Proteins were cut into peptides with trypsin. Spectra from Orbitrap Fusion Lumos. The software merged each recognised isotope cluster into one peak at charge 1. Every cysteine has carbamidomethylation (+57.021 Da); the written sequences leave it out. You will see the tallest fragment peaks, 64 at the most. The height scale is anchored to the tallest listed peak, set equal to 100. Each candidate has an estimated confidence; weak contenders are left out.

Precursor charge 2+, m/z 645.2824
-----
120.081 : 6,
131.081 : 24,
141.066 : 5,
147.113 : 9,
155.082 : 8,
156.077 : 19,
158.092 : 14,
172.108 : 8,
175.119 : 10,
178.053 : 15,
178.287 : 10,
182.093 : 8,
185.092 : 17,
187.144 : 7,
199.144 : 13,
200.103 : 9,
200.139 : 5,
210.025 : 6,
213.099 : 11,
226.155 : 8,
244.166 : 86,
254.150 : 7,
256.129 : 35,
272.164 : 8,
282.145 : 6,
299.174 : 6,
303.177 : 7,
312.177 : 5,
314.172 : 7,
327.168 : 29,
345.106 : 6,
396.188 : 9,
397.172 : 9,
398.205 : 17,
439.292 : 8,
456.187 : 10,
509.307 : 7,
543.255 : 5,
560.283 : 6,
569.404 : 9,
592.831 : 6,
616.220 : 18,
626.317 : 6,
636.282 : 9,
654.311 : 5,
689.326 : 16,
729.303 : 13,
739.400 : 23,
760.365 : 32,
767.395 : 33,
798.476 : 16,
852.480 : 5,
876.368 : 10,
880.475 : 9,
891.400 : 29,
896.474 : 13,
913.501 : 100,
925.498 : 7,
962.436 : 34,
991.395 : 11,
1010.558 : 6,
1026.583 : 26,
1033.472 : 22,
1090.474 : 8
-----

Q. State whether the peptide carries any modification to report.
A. No, none.

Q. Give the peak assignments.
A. {"y1": 156.08, "y2": 213.10, "y4": 456.19, "y5": 616.22, "y6": 729.30, "y7": 876.37, "y8": 991.40, "y9": 1090.47, "b2": 200.10, "b3": 299.17, "b2-H2O": 182.09, "b3-NH3": 282.15, "b4-H2O": 396.19, "b4-NH3": 397.17, "b5-H2O": 543.26, "a2": 172.11, "p-H2O²⁺": 636.28, "F immonium": 120.08}

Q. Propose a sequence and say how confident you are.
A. {"QAVDFLCNEGH": "99%"}

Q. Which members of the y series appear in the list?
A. y1, y2, y4, y5, y6, y7, y8 and y9.

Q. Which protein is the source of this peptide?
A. Replication protein A 32 kDa subunit (Rpa2, Q62193), residues 244 to 254.

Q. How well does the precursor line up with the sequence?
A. Calculation gives m/z 645.2826, hence an error of -0.3 ppm.